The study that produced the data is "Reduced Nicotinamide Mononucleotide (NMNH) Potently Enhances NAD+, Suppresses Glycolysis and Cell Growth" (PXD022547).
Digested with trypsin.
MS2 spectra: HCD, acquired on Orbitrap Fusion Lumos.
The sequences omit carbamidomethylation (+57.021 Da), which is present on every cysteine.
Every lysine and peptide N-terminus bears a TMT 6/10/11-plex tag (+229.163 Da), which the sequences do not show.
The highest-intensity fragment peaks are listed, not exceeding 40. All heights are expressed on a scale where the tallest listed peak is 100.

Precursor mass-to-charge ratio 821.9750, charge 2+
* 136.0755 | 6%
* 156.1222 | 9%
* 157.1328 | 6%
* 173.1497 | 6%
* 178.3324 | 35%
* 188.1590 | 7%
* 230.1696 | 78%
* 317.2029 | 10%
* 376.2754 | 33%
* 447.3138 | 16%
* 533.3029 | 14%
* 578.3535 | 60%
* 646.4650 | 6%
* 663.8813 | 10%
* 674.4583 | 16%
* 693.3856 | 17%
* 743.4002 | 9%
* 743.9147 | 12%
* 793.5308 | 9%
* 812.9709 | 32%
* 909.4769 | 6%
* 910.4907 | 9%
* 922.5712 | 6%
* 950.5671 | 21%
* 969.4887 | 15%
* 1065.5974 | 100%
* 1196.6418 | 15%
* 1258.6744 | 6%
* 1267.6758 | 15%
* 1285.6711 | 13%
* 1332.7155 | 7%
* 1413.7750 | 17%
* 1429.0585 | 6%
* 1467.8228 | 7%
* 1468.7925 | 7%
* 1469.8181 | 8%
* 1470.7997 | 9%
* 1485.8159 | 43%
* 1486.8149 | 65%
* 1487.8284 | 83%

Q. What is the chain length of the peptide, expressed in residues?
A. Number of residues: 8.

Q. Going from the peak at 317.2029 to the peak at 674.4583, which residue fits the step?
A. The gap is 357.2554, which matches lysine (K) with a TMT 6/10/11-plex tag, residue mass 357.2579.

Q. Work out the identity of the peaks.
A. 376.2754 y_1, 447.3138 y_2, 578.3535 y_3, 693.3856 y_4, 969.4887 y_6, 663.8813 y_7^2, 317.2029 b_1, 674.4583 b_2, 950.5671 b_4, 1065.5974 b_5, 533.3029 b_5^2, 1196.6418 b_6, 1267.6758 b_7, 646.4650 a_2, 793.5308 a_3, 922.5712 a_4, 812.9709 p-H2O^2, 230.1696 intact tag

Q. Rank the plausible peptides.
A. SKFEDMAK - 99%